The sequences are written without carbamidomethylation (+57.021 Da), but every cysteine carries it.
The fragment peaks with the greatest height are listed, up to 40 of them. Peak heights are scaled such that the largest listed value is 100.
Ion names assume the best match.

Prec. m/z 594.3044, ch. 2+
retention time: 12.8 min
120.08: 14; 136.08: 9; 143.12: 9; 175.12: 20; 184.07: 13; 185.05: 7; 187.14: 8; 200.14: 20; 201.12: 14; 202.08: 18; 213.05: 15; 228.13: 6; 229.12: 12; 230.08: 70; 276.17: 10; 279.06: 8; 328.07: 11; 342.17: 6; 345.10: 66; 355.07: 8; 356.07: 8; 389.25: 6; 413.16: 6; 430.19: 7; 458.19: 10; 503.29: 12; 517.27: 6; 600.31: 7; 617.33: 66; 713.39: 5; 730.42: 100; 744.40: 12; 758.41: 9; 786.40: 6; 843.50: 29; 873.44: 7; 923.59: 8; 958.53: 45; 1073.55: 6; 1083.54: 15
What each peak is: 175.12 is y1 +R, 276.17 is y2 +T, 389.25 is y3 +L, 503.29 is y4 +N, 617.33 is y5 +N, 730.42 is y6 +I, 843.50 is y7 +I, 958.53 is y8 +D, 1073.55 is y9 +D, 230.08 is b2 +ND, 345.10 is b3 +D, 458.19 is b4 +I, 600.31 is y5-NH3, 713.39 is y6-NH3, 213.05 is b2-NH3, 328.07 is b3-NH3, 202.08 is a2, 430.19 is a4, 200.14 is internal IN-CO, 201.12 is internal DI-CO, 228.13 is internal IN, 229.12 is internal DI, 342.17 is internal INN
Ranked matches:
1) NDDIINNLTR	very high
Modifications: none
Error: +0.0 ppm
Share of listed intensity explained: 79%
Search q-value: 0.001
Protein's organism: Dictyostelium discoideum
Precursor neutral mass: 1186.594 Da
Residues whose order the peaks leave open: none

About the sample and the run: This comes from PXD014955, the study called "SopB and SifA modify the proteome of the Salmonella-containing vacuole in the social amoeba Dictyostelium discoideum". Species listed for the study: Dictyostelium discoideum and Salmonella enterica subsp. enterica serovar Typhimurium str. 14028S. Sample conditions: fraction: gel slice 7. The protein sample was treated with trypsin for digestion. For these measurements the instrument was Q Exactive and fragmentation was done by HCD.